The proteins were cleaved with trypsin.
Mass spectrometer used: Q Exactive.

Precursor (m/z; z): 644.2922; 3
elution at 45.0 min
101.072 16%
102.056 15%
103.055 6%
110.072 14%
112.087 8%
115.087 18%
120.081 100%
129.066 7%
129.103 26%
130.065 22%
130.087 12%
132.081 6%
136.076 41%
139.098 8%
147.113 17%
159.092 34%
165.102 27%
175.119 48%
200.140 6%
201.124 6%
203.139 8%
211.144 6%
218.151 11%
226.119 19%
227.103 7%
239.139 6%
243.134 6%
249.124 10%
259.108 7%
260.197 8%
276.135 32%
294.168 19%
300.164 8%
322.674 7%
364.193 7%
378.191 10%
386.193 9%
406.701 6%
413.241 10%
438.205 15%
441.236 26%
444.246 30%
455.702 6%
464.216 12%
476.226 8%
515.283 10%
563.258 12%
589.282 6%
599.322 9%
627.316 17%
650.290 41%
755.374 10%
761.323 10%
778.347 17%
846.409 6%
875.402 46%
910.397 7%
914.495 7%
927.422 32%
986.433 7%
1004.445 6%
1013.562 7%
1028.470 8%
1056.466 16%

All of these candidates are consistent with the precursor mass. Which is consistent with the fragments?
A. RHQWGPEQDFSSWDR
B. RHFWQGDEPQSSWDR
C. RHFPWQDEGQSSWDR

RHFWQGDEPQSSWDR, labeled B. The b and y ions that match come to 5 for A, 17 for B and 7 for C.

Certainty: secure
Annotation: 175.119 -> y1, 476.226 -> y3, 563.258 -> y4, 650.290 -> y5, 778.347 -> y6, 875.402 -> y7, 438.205 -> y7(2+), 1004.445 -> y8, 294.168 -> b2, 441.236 -> b3, 627.316 -> b4, 755.374 -> b5, 378.191 -> b5(2+), 406.701 -> b6(2+), 927.422 -> b7, 464.216 -> b7(2+), 1056.466 -> b8, 761.323 -> y6-NH3, 986.433 -> y8-H2O, 910.397 -> b7-NH3, 455.702 -> b7-NH3(2+), 413.241 -> a3, 599.322 -> a4, 1028.470 -> a8, 226.119 -> PQ internal, 227.103 -> EP internal, 101.072 -> imm(Q), 102.056 -> imm(E), 110.072 -> imm(H), 112.087 -> imm(R-NH3), 120.081 -> imm(F), 159.092 -> imm(W)